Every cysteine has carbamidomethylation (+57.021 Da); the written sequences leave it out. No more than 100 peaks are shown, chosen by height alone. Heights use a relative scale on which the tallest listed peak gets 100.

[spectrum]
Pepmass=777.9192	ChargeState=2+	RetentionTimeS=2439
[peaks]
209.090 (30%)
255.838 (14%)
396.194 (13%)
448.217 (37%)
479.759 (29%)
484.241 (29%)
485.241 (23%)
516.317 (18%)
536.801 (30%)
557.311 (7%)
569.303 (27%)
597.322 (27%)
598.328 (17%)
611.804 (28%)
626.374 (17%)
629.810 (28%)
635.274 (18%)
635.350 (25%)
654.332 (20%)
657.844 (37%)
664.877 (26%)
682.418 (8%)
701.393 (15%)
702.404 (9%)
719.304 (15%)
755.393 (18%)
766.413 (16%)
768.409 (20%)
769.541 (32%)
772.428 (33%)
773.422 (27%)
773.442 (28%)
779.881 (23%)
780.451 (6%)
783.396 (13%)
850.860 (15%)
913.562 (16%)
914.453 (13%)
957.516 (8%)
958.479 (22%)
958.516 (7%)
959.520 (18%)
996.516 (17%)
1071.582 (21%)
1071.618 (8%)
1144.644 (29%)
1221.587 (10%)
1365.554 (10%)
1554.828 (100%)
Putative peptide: EPVSAIWANAQAVAK, 0.90
Elemental formula: C70H111N19O21
Calculated mass: 1553.8202 Da
Precursor mass error: +2.3 ppm
Intensity explained: 37%
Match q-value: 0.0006
Protein: Cell wall hydrolase family protein (CCNA_02965, A0A0H3CB37)
Position in protein: 207-221
Species: Caulobacter vibrioides
Precursor neutral mass: 1553.824 Da
Residues whose order the peaks leave open: E1-P2, V3-A5, N9-A10, Q11-K15
Peaks accounted for: b2-H2O (209.09) | y9++ (479.76) | b5 (484.24) | y5 (516.32) | b6 (597.32) | b6 M+1 (598.33) | y13++ (664.88) | y7 (701.39) | y8-NH3 (755.39) | y8 (772.43) | b7 (783.40) | y10 (1071.58) | b12-NH3 (1221.59) | parent (1554.83)

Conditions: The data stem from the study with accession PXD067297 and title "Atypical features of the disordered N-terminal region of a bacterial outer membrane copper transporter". This one is from Caulobacter vibrioides NA1000. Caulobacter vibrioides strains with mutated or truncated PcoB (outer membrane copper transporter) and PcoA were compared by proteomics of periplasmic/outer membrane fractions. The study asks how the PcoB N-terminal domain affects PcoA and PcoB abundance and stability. Recorded for this sample: strain: NA1000; medium: PYE. The proteins underwent trypsin digestion. Mass spectrometer used: timsTOF Pro.